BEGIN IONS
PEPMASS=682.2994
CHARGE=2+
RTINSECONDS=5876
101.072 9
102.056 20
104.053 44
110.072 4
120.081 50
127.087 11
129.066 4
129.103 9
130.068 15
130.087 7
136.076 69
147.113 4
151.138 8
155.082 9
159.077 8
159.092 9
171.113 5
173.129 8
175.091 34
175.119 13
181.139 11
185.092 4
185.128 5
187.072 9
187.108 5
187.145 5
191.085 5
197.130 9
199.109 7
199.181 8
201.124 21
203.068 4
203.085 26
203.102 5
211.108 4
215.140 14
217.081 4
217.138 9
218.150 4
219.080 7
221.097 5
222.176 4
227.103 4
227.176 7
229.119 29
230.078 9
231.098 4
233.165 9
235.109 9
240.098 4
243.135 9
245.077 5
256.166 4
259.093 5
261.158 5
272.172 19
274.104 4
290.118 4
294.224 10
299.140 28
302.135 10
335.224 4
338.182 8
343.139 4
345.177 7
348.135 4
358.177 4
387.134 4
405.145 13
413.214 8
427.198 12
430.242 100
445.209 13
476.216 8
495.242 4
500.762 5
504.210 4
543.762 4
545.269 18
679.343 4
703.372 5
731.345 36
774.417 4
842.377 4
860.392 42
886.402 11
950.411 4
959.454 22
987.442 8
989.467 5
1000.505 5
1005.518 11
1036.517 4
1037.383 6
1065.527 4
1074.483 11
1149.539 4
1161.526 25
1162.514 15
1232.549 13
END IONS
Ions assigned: {"102.056": "Imm-E", "104.053": "Imm-M", "159.092": "Imm-W", "175.091": "a2", "175.119": "y1", "203.085": "b2", "274.104": "internal ASD", "290.118": "b3", "302.135": "internal SDV", "387.134": "b4-H2O", "405.145": "b4", "413.214": "y4-NH3", "430.242": "y4", "476.216": "a5", "504.210": "b5", "545.269": "y5", "731.345": "y6", "842.377": "y7-H2O", "860.392": "y7", "959.454": "y8", "1074.483": "y9", "1161.526": "y10", "1232.549": "y11"}
Plausible peptides:
  MASDVEWDPTGR - 0.99
Matched intensity: 41%
Protein: Eukaryotic translation initiation factor 3 subunit B (EIF3B, P55884)
Position in protein: 653-664
Precursor neutral mass: 1362.584 Da
Residues the ladder does not order: P9-G11

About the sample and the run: organism=Homo sapiens. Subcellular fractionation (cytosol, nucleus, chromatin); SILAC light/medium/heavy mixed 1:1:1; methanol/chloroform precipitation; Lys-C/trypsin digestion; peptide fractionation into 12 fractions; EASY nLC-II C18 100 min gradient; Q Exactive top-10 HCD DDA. Experimental condition: material: cultured cells; method: SILAC triplex (light, medium, heavy), Q Exactive HCD DDA; mixed cell types: embryonic stem cells, embryonic stem cell-derived MSC, bone marrow-derived MSC; extract: chromatin-bound protein fraction; fraction: 1. The fragmentation method was HCD.